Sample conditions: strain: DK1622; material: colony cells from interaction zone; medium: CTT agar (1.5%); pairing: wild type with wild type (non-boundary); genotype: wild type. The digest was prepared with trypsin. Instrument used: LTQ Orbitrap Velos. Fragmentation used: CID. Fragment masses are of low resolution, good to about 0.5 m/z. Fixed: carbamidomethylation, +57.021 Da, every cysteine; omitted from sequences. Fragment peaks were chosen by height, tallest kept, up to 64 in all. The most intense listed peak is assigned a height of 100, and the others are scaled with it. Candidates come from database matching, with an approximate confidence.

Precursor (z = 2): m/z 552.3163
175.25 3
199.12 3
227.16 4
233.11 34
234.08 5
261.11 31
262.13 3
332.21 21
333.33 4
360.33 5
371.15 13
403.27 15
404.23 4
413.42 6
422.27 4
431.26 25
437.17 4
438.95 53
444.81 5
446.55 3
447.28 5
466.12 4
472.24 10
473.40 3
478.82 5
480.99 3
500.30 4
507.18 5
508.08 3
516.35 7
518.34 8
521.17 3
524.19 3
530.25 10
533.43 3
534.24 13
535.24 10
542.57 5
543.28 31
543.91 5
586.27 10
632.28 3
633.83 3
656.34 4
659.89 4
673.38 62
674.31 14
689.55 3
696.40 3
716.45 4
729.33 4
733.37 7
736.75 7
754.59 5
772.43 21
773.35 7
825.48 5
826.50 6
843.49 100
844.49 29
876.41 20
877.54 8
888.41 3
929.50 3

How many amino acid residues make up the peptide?
Length: 10 residues.

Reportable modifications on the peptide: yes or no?
Nope.

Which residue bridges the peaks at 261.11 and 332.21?
It works out to 71.10, which fits alanine (A) (residue mass 71.04).

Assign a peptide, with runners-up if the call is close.
  FIAVSNTPVR (confident)

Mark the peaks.
175.25 [y1], 233.11 [a2], 261.11 [b2], 332.21 [b3], 371.15 [y3], 403.27 [a4], 422.27 [y8^2], 431.26 [b4], 472.24 [y4], 473.40 [y4 iso1], 478.82 [y9^2], 500.30 [b5-H2O], 518.34 [b5], 543.28 [precursor-H2O^2], 586.27 [y5], 632.28 [b6], 656.34 [y6-NH3], 673.38 [y6], 674.31 [y6 iso1], 716.45 [b7-NH3], 733.37 [b7], 772.43 [y7], 773.35 [y7 iso1], 825.48 [y8-H2O], 826.50 [y8-NH3], 843.49 [y8], 844.49 [y8 iso1], 929.50 [b9]

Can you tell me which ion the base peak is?
Ion: y8. m/z: 843.49. Corresponds to the last 8 residues (AVSNTPVR), charge 1+.

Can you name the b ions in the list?
b2, b3, b4, b5, b6, b7 and b9.